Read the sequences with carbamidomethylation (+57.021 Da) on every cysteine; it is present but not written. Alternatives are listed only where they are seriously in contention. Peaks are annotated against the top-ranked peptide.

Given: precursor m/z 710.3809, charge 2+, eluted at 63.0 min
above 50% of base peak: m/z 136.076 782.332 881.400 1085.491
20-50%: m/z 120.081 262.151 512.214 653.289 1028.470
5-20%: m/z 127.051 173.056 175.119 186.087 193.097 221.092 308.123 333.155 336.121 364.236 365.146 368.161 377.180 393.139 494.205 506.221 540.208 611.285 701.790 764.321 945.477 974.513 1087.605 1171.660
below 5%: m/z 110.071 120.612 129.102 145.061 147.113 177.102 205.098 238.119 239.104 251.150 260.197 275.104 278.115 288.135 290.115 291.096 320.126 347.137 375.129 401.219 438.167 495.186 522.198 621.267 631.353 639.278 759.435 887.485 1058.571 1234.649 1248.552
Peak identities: y1 (147.113), y2 (260.197), y6 (759.435), y7 (887.485), y8 (974.513), y9 (1087.605), b2 (186.087), b3 (333.155), y1-18 (129.102), immonium F (120.081)
Putative peptide: ANFLSQQLEEIK (90%)
Mods: none | Molecular formula: C63H102N16O21 | Calculated monoisotopic mass: 1418.7405 Da | Backbone bonds with an ion: 7 of 11 | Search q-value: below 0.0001 | Protein: Filamin-A-interacting protein 1 (Filip1, Q9CS72) | Location: 674-685 | Protein's organism: Mus musculus | Observed mass: 1418.747 Da | Stretches of unproven order: A1-N2, Q7-E10

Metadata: The material is from Mus musculus. Sample conditions: material: primary myoblasts; genotype: floxed control (Tnf flox); time: 2 days differentiation; extract: nuclear protein fraction. Digestion protease: trypsin. The fragmentation method was HCD, and the measurements were made on Orbitrap Exploris 480.